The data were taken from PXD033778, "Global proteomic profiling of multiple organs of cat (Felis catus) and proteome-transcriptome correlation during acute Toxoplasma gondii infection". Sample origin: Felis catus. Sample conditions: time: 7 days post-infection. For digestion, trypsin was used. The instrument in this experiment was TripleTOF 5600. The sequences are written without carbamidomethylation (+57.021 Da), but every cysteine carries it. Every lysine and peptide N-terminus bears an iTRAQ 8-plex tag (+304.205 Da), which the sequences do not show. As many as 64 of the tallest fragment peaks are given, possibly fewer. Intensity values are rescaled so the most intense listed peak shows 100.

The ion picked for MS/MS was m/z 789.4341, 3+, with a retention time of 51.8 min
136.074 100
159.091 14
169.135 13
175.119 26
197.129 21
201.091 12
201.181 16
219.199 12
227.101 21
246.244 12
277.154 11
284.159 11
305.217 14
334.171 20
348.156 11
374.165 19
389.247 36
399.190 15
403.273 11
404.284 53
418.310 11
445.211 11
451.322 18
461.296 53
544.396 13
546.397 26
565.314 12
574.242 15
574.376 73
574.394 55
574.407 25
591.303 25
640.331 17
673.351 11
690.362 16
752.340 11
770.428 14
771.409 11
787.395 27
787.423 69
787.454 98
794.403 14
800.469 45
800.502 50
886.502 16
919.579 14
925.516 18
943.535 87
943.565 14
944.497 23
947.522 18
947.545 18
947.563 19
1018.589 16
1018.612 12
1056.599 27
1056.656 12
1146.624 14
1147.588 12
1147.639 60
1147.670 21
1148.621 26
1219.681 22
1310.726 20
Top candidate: VGLPEFAEYLGVPVSDTLR [very high, 99%]
Elemental formula: C102[13C]7H172N25[15N]O32; Precursor mass error: -1.3 ppm; Intensity explained: 55%; Bonds covered: 14 of 18; Residues whose order the peaks leave open: P4-E5, P13-V14, S15-D16, T17-L18
Identified fragments:
* 136.074 = immonium Y
* 943.535 = y9
* 787.423 = y7
* 1147.639 = b8
* 574.394 = b3
* 461.296 = b2
* 404.284 = b1
* 800.469 = b5
* 389.247 = y3
* 1056.599 = y10
* 175.119 = y1
* 546.397 = a3
* 591.303 = y5
* 944.497 = y17-H2O²⁺
* 1219.681 = y11
* 197.129 = internal-VP
* 227.101 = internal-PE
* 925.516 = y9-H2O
* 947.545 = b6
* 886.502 = y8
* 1018.589 = b7
* 399.190 = internal-PVSD
* 169.135 = internal-VP-CO
* 673.351 = y6-NH3
* 277.154 = internal-YL
* 348.156 = internal-EFA
* 284.159 = internal-PVS
* 445.211 = internal-PEFA